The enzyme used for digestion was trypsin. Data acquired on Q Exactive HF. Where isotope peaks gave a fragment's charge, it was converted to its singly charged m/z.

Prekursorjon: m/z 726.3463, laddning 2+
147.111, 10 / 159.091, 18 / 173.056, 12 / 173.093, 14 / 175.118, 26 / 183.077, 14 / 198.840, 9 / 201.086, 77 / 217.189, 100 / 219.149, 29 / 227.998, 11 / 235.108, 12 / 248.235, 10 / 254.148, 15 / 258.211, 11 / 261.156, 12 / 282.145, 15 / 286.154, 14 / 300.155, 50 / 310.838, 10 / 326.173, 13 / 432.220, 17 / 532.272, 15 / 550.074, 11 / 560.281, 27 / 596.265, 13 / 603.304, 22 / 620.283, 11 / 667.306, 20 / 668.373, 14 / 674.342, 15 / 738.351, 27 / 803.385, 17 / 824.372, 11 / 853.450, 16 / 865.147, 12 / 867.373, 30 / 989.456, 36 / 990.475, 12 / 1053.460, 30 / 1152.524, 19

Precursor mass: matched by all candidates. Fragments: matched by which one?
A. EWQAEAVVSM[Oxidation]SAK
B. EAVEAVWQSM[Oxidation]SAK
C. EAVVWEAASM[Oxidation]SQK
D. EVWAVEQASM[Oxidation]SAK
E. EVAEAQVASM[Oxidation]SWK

Choice C, EAVVWEAASM[Oxidation]SQK. Totals of matched b and y ions: 1 for A, 5 for B, 9 for C, 3 for D and 3 for E.

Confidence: 99%
Interpreted peaks: 147.11 y1, 596.27 y5, 667.31 y6, 738.35 y7, 867.37 y8, 1053.46 y9, 1152.52 y10, 201.09 b2, 300.16 b3, 532.27 y5-CH4SO, 603.30 y6-CH4SO, 674.34 y7-CH4SO, 803.39 y8-CH4SO, 989.46 y9-CH4SO, 183.08 b2-H2O, 282.15 b3-H2O, 173.09 a2, 159.09 immonium W